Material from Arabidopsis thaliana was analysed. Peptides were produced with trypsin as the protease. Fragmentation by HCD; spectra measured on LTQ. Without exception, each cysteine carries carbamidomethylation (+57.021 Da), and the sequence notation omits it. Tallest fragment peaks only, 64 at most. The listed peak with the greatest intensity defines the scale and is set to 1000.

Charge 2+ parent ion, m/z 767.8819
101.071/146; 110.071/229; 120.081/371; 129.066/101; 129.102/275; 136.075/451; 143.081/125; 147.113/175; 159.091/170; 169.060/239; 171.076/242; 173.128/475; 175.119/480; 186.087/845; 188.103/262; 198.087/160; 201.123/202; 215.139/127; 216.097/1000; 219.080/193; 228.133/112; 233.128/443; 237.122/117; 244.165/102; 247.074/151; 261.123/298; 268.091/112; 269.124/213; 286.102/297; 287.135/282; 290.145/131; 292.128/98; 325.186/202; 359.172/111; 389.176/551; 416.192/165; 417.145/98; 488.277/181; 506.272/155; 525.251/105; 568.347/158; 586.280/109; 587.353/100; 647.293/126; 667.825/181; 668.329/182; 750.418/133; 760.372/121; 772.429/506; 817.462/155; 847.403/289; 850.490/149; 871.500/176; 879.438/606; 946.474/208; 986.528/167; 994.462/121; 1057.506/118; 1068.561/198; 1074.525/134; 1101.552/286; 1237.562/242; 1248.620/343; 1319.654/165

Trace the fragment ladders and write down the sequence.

Precursor m/z 767.8819 at 2+ works out to 1533.749 Da neutral mass.

y series, reading in from the C-terminus, initial value water plus a proton (19.018):
y1 175.119: +156.101 = R
y2 290.145: +115.026 = D
y4 488.277: +198.132 = maybe V + V
y5 587.353: +99.076 = V
y7 772.429: +185.076 = a gap (could be A + N, or G + Q, in either order)
y8 871.500: +99.071 = V
y9 986.528: +115.028 = D
y10 1101.552: +115.024 = D
y11 1248.620: +147.068 = F
y12 1319.654: +71.034 = A
The last y ion falls 215.10 short of MH+, which corresponds to a gap (could be N + T, or Q + S, in either order)

b-ion ladder, read starting at the N-terminus, from a single proton (1.007):
b2 216.097: +215.090 = a gap (could be N + T, or Q + S, in either order)
b3 287.135: +71.038 = A

Combined: [215.090]AFDDV[185.076]V[198.132]DR. These steps give only the mass of each gap.

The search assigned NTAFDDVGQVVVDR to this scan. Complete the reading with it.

215.090 Da is NT, whose residues add up to 215.091.
185.076 Da is GQ, whose residues add up to 185.080.
198.132 Da is VV, whose residues add up to 198.137.
Calculated mass 1533.742 Da; observed 1533.749 Da.

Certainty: 0.99
Peak assignments: [(101.071, "imm. Q"), (120.081, "imm. F"), (175.119, "y1"), (188.103, "a2"), (198.087, "b2-H2O"), (216.097, "b2"), (269.124, "b3-H2O"), (287.135, "b3"), (290.145, "y2"), (416.192, "b4-H2O"), (488.277, "y4"), (587.353, "y5"), (772.429, "y7"), (871.500, "y8"), (986.528, "y9"), (1101.552, "y10"), (1248.620, "y11"), (1319.654, "y12")]